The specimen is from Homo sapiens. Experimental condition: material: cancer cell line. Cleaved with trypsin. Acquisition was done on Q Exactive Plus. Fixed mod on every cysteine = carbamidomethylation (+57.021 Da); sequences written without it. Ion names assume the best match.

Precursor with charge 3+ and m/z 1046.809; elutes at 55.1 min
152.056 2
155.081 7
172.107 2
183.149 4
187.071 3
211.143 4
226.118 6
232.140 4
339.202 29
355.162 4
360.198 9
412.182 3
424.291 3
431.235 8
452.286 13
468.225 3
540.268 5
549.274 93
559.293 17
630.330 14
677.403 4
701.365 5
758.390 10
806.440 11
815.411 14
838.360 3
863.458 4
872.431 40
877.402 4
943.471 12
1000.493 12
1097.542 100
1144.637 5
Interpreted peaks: {"y2+": 232.140, "y4+": 360.198, "y5+": 431.235, "y7+": 559.293, "y8+": 630.330, "y9+": 701.365, "y10+": 758.390, "y11+": 815.411, "y12+": 872.431, "y13+": 943.471, "y14+": 1000.493, "y15+": 1097.542, "y15++": 549.274, "b2+": 211.143, "b3+": 339.202, "b4+": 452.286, "b7+": 677.403, "b8+": 806.440, "b9+": 863.458, "b12+": 1144.637, "a2+": 183.149, "a4+": 424.291, "internal PG": 155.081, "internal EG": 187.071, "internal PGA": 226.118, "internal PGAE": 355.162, "internal PGAEG": 412.182}
Top hit: PLQLPGAEGPAIS(ph)DGEEGGGEPGAGGGAAGAAGAGR (prob. 0.99)
Modifications: phosphorylation on S13
Calculated mass: 3137.4051 Da
Bond coverage: 19 of 35
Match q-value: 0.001
Protein's organism: Homo sapiens
Precursor neutral mass: 3137.405 Da